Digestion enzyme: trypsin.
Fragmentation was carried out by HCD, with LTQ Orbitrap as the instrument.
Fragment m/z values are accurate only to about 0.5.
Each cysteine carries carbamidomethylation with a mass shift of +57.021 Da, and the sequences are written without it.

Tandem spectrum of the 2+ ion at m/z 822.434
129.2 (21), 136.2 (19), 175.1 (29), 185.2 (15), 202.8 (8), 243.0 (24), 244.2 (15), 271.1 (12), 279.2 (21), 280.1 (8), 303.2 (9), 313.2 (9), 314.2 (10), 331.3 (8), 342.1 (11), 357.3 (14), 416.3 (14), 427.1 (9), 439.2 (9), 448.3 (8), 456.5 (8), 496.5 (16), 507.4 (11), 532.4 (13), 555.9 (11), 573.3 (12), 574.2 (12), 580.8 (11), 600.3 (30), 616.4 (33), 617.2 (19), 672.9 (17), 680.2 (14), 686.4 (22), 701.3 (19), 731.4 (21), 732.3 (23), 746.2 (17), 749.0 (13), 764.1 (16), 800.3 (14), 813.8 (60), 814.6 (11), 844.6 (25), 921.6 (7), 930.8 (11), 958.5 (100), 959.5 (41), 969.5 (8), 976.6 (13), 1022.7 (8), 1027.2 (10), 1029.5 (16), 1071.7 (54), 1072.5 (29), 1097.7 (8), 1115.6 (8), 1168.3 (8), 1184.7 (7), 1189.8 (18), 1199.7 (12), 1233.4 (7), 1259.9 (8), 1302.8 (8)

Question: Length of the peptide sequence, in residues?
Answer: Residues: 14.

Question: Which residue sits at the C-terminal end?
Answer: That is arginine (R).

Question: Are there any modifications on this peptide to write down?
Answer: Yes, namely acetylation on the N-terminus.

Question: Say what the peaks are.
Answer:
mz,ion
175.1,y1
303.2,y2
416.3,y3
616.4,y5
731.4,y6
844.6,y7
958.5,y8
1071.7,y9
1199.7,y10
600.3,y10 2+
701.3,y12 2+
243.0,b2
573.3,b5
686.4,b6
800.3,b7
1115.6,b10
427.1,b4-H2O
448.3,b8-H2O 2+
813.8,precursor-H2O 2+
959.5,y8 13C
1072.5,y9 13C

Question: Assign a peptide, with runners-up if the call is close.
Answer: [+42.0106]-AESDKINIDSIIQR, probability 0.99

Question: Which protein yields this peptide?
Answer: Serine/threonine-protein phosphatase (ppp1cab, Q7ZVR3), residues 2 to 15.

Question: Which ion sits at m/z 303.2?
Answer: m/z 303.2 is labelled y2, which refers to the last 2 residues (QR), charge 1+.

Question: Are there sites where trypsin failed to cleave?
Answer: Yes, 1: after K5.

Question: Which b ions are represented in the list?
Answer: b2, b5, b6, b7 and b10.